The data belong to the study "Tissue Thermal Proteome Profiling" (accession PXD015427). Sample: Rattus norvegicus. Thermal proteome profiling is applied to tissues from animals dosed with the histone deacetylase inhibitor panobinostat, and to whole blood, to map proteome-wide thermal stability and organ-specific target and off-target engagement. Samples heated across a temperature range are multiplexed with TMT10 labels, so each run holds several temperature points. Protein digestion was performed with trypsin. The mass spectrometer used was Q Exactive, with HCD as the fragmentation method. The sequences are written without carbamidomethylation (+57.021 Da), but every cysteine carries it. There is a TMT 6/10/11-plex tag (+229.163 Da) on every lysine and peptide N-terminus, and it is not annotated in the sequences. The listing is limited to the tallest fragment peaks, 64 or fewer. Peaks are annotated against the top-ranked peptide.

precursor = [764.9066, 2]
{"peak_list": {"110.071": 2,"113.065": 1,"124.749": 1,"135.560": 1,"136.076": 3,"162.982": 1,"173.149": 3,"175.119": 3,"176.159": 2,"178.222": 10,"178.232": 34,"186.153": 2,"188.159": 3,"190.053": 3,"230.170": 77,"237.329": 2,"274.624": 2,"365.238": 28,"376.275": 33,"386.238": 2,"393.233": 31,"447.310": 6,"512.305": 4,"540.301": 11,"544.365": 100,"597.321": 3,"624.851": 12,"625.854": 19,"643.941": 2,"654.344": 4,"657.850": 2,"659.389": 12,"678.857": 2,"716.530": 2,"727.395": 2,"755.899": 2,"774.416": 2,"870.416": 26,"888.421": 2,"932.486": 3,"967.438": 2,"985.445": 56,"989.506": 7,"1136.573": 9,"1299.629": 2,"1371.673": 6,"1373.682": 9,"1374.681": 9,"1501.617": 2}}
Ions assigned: 376.275 = y(1) | 447.310 = y(2) | 544.365 = y(3) | 659.389 = y(4) | 774.416 = y(5) | 932.486 = y(7) | 989.506 = y(8) | 1136.573 = y(9) | 393.233 = b(1) | 540.301 = b(2) | 597.321 = b(3) | 654.344 = b(4) | 870.416 = b(6) | 985.445 = b(7) | 967.438 = b(7)-H2O | 365.238 = a(1) | 512.305 = a(2) | 755.899 = prec-H2O^2+ | 136.076 = Imm-Y | 230.170 = tag ion
Best match: YFGGTDDPAK
Conf.: high
Modifications: only the fixed ones
Calculated monoisotopic mass: 1527.7975 Da
Mass error: +0.7 ppm
Share of listed intensity explained: 74%
Bond coverage: 9 of 9
Source protein: Carboxylesterase 1D (Ces1d, P16303)
Position in protein: 401-410
Measured neutral mass: 1527.799 Da
Order not shown by the fragments: none